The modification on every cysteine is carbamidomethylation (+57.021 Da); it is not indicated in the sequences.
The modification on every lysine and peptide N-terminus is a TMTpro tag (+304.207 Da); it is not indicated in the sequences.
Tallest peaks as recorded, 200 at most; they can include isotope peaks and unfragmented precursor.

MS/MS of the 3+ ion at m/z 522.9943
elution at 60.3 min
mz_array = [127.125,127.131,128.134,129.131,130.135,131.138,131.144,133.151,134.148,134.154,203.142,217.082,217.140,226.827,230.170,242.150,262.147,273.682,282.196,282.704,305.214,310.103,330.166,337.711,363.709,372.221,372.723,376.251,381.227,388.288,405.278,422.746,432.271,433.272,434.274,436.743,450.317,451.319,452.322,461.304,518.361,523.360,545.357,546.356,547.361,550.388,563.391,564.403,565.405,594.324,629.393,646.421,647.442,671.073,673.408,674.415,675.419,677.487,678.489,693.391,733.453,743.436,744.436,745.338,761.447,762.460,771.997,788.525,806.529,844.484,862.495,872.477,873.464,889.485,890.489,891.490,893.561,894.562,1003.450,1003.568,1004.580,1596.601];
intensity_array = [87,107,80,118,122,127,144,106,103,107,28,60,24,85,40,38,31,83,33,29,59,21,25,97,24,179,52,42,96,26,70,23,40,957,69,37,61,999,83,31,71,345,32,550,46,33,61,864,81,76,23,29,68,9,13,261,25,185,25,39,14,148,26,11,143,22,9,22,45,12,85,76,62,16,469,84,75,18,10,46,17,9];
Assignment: QIQSEIIK (99%)
Modified residues: only the fixed ones; Molecular formula: C58[13C]14H125N13[15N]4O20; Intensity explained: 79%; Source protein: HIT family hydrolases (Bd0570, Q6MQA8); Location: 120-127; Species: Bdellovibrio bacteriovorus; Order taken from the database: none
Peak identities: 451.319: y(1), 564.403: y(2), 282.704: y(2)^2+, 677.487: y(3), 806.529: y(4), 893.561: y(5), 433.272: b(1), 546.356: b(2), 674.415: b(3), 761.447: b(4), 890.489: b(5), 1003.568: b(6), 788.525: y(4)-18, 743.436: b(4)-18, 872.477: b(5)-18, 873.464: b(5)-17, 405.278: a(1), 518.361: a(2), 646.421: a(3), 733.453: a(4), 862.495: a(5), 217.082: int(SE), 242.150: int(IQ), 330.166: int(SEI), 305.214: intact tag, 127.125: reporter ion, 127.131: reporter ion, 128.134: reporter ion, 129.131: reporter ion, 130.135: reporter ion, 131.138: reporter ion, 131.144: reporter ion, 133.151: reporter ion, 134.148: reporter ion, 134.154: reporter ion, 434.274: b(1) 13C, 452.322: y(1) 13C, 547.361: b(2) 13C, 565.405: y(2) 13C, 675.419: b(3) 13C, 678.489: y(3) 13C, 744.436: b(4)-18 13C, 891.490: b(5) 13C, 894.562: y(5) 13C, 1004.580: b(6) 13C

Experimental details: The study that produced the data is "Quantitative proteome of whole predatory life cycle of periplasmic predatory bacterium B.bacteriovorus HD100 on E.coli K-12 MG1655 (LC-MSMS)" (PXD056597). The biological source of the sample is Bdellovibrio bacteriovorus HD100. The sample: strain: HD100 and K-12 MG1655; material: cell pellet; genotype: wild type; medium: Ca/HEPES buffer. The peptides come from proteins digested with trypsin. Instrument: Orbitrap Fusion Lumos.